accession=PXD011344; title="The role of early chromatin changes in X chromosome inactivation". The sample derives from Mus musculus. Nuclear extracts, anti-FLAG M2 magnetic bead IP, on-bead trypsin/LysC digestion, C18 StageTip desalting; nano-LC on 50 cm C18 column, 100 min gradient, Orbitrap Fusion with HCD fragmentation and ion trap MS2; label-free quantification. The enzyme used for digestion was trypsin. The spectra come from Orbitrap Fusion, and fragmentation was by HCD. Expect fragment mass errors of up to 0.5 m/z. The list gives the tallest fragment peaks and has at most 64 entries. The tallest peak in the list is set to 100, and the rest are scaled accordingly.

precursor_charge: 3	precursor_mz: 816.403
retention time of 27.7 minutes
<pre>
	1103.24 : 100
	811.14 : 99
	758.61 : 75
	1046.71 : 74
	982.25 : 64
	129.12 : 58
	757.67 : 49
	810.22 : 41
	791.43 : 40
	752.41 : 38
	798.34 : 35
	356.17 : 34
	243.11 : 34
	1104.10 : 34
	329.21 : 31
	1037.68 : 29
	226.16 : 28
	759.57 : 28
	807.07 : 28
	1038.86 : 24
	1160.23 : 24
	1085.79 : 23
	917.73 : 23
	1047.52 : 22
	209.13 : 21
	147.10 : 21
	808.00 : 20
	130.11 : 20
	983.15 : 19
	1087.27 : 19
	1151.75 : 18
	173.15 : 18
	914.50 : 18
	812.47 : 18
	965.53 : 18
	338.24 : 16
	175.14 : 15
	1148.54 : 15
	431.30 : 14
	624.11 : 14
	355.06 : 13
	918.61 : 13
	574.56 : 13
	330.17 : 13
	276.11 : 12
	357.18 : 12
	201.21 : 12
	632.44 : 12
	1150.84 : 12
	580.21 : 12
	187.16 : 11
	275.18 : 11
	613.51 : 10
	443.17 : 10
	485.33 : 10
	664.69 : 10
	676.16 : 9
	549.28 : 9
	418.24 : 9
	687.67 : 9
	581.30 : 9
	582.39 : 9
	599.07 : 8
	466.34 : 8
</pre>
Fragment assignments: none
Ranked matches: none found